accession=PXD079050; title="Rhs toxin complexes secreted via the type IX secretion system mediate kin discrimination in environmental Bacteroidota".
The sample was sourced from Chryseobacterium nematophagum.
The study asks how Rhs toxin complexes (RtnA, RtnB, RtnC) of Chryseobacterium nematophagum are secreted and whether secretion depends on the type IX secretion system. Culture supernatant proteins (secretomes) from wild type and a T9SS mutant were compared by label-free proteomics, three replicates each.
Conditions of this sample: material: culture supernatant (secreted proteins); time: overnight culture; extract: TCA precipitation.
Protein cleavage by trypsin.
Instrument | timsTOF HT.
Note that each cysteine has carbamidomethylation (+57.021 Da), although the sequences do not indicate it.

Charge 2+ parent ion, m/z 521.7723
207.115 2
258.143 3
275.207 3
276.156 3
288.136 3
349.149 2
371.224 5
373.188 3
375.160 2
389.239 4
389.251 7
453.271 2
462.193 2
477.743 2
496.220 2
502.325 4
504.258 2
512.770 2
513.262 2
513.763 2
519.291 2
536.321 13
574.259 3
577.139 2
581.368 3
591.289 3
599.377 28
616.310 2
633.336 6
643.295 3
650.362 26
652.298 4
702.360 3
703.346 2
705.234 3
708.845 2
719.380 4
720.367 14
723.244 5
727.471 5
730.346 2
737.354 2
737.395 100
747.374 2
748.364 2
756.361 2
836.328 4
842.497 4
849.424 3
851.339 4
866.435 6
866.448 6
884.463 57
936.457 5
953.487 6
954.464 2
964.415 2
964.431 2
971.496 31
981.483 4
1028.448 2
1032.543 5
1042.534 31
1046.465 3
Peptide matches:
* ASFSNFNKK (0.99)
Modified residues: none
Molecular formula: C47H71N13O14
Calculated mass: 1041.5243 Da
Precursor error: +5.5 ppm
Matched intensity: 68%
Cleavages seen: 7 of 8
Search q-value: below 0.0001
Measured neutral mass: 1041.530 Da
Order taken from the database: none
Ion assignments:
275.207: y2
288.136: b3-H2O
349.149: int. FSN
389.251: y3
477.743: y8-NH3(2+)
496.220: int. FSNF
504.258: int. NFNK
512.770: p-H2O(2+)
513.262: p-NH3(2+)
513.763: p-NH3(2+) 13C
519.291: y4-NH3
536.321: y4
633.336: y5-NH3
650.362: y5
719.380: y6-H2O
720.367: y6-NH3
737.395: y6
866.448: y7-H2O
884.463: y7
953.487: y8-H2O
954.464: y8-NH3
971.496: y8
1042.534: p